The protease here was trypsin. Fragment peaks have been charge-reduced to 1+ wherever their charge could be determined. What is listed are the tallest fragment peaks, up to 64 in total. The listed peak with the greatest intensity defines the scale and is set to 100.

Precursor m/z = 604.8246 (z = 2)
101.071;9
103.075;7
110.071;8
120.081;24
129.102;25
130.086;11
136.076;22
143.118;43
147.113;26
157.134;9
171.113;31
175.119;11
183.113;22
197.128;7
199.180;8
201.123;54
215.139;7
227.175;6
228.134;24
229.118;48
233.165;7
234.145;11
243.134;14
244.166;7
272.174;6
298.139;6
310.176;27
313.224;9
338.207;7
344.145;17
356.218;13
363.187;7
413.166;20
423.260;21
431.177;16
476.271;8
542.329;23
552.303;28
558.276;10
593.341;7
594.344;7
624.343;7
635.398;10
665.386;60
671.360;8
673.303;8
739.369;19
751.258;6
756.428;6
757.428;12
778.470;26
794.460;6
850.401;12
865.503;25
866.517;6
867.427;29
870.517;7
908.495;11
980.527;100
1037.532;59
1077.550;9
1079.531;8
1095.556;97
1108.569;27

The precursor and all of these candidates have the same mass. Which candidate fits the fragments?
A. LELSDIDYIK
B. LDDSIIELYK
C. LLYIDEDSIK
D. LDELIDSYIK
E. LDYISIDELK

LDDSIIELYK, labeled B.

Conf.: high
Peak assignments:
* 147.11 = y1
* 310.18 = y2
* 423.26 = y3
* 552.30 = y4
* 665.39 = y5
* 778.47 = y6
* 865.50 = y7
* 980.53 = y8
* 1095.56 = y9
* 229.12 = b2
* 344.15 = b3
* 431.18 = b4
* 129.10 = y1-H2O
* 130.09 = y1-NH3
* 1077.55 = y9-H2O
* 413.17 = b4-H2O
* 201.12 = a2
* 199.18 = internal-II-CO
* 215.14 = internal-IE-CO
* 227.18 = internal-II
* 243.13 = internal-IE
* 338.21 = internal-IIE-H2O
* 356.22 = internal-IIE
* 136.08 = imm(Y)